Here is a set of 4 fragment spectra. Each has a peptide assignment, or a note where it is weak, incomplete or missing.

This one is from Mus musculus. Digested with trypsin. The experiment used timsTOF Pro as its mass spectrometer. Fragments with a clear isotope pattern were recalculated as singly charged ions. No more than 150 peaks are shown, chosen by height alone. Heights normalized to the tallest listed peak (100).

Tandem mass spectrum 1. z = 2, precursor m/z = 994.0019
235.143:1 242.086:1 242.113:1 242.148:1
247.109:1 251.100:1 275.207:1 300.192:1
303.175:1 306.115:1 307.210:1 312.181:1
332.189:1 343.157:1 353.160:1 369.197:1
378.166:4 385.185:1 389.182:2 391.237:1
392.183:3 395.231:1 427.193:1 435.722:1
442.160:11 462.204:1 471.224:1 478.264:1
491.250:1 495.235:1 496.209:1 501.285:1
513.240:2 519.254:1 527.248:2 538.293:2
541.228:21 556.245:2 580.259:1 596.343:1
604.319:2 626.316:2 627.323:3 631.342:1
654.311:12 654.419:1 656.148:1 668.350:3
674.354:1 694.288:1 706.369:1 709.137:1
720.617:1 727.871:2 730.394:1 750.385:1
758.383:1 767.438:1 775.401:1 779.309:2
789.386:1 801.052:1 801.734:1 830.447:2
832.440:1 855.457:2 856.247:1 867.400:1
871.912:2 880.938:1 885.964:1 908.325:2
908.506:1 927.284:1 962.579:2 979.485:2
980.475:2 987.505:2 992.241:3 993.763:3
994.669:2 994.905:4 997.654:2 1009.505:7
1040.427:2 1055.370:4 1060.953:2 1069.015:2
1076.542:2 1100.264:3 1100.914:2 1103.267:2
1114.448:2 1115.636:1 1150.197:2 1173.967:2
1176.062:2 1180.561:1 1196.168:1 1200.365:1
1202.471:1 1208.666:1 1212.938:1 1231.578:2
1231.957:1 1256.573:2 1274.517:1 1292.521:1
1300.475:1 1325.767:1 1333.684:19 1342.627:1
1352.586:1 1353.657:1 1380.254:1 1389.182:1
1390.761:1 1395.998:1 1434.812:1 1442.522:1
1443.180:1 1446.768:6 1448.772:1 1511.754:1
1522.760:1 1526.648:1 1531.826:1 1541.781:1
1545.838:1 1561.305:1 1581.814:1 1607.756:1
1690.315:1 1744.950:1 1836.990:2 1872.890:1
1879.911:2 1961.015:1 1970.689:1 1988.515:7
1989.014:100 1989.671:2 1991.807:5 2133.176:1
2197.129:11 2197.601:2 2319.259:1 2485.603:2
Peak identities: b4 = 541.228; y12 = 1333.684; b5 = 654.311; b3 = 442.160; y9 = 1009.505; y13 = 1446.768; internal-DYV = 378.166; a5 = 626.316; internal-DYVL = 491.250; y7-NH3 = 758.383; y7 = 775.401; b14-H2O = 1522.760; y6 = 674.354; y14 = 1545.838; a2 = 251.100
Best hit: YDYVLPQVSFTAVGYHK
Conf.: 85%
Alternatives: none

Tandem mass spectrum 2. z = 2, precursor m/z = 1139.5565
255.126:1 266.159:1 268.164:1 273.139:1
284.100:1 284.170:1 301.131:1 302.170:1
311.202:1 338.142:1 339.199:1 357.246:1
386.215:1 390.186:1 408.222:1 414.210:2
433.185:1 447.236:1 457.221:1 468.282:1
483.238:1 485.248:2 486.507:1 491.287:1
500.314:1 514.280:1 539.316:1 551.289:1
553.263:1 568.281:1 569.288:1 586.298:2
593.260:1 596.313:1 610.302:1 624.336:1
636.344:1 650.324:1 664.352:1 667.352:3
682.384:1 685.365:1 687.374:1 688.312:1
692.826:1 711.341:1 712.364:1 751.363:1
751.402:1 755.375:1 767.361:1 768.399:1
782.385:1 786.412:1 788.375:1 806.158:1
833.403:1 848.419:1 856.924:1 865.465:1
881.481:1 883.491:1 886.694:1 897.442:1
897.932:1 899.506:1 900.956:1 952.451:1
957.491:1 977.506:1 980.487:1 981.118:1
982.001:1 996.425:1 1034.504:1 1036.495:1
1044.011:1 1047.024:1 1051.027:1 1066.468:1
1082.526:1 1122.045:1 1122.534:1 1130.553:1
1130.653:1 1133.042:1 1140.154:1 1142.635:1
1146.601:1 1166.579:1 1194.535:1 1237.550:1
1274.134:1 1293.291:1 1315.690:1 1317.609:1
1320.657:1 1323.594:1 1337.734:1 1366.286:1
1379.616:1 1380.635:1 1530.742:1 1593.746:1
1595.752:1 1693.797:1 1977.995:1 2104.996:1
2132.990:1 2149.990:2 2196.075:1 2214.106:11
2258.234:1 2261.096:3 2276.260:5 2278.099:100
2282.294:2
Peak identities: parent = 2278.099; b6-H2O = 667.352; b4 = 485.248; b5 = 586.298; b3 = 414.210; y5 = 711.341; y4 = 610.302; b6 = 685.365; y18 = 1977.995; y2 = 284.170; parent-H2O^2+ = 1130.553; b7 = 786.412; y3 = 447.236; b7-H2O = 768.399; a3 = 386.215; y6 = 782.385; b8-H2O = 881.481; b5-H2O = 568.281; b2-NH3 = 284.100; b8 = 899.506; y19^2+ = 1082.526; y16^2+ = 897.442; y14-H2O^2+ = 788.375; y8 = 1066.468; y12 = 1379.616; y18-H2O^2+ = 980.487; y4-NH3 = 593.260; b2 = 301.131; y14 = 1593.746; y2-H2O = 266.159; y10 = 1194.535
Best hit: NWLATVTLGQAGM(ox)HATYYHK
Conf.: 85%
Alternatives: none

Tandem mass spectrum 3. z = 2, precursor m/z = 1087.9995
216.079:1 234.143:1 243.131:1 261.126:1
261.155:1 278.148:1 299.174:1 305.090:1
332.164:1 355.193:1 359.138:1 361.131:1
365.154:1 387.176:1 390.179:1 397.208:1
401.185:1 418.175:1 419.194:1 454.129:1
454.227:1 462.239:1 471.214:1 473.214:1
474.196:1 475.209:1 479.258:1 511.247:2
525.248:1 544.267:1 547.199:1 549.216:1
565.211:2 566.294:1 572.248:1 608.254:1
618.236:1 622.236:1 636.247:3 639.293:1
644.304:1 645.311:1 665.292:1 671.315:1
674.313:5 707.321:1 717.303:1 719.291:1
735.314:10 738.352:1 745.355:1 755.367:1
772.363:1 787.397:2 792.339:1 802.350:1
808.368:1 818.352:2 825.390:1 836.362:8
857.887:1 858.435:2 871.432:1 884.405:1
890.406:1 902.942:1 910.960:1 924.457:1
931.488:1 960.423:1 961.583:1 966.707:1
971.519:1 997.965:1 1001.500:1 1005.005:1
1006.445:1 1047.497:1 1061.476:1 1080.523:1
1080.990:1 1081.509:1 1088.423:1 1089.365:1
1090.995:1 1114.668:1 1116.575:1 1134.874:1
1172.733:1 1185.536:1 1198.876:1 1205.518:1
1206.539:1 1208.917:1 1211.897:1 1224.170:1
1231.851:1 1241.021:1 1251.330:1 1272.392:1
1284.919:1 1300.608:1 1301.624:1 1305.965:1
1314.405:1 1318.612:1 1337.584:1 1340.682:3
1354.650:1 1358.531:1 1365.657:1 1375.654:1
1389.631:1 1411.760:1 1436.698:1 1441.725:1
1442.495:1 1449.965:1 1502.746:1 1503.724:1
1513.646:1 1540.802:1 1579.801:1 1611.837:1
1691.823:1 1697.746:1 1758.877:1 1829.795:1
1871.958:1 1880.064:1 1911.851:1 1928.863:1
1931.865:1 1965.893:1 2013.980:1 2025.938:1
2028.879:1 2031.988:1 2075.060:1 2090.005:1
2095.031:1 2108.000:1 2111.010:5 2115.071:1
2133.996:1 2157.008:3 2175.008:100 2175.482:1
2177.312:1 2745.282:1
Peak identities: none
Best hit: no peptide assigned

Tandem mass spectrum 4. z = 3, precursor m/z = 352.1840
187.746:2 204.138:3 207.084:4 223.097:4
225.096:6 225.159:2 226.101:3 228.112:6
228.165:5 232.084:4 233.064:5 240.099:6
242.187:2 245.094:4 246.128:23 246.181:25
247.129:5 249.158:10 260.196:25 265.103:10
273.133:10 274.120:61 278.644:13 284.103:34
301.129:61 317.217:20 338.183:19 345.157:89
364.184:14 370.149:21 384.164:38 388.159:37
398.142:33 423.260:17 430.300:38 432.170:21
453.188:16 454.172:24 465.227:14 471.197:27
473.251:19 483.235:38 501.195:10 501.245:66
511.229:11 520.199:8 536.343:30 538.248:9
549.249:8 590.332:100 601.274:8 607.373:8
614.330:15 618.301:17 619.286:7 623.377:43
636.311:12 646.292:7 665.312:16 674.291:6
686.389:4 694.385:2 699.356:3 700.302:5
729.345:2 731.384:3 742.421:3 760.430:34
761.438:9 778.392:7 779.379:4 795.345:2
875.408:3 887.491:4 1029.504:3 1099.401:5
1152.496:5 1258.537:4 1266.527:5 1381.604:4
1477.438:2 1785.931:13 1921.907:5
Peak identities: y5 = 623.377; y6 = 760.430; y4 = 536.343; y2 = 260.196; b3 = 432.170; y3 = 423.260; b4-H2O = 501.195; y6 M+1 = 761.438; y6-H2O = 742.421; y2-H2O = 242.187; b6 = 795.345
Best hit: MYHSLYLK
Conf.: 90%
Alternatives: none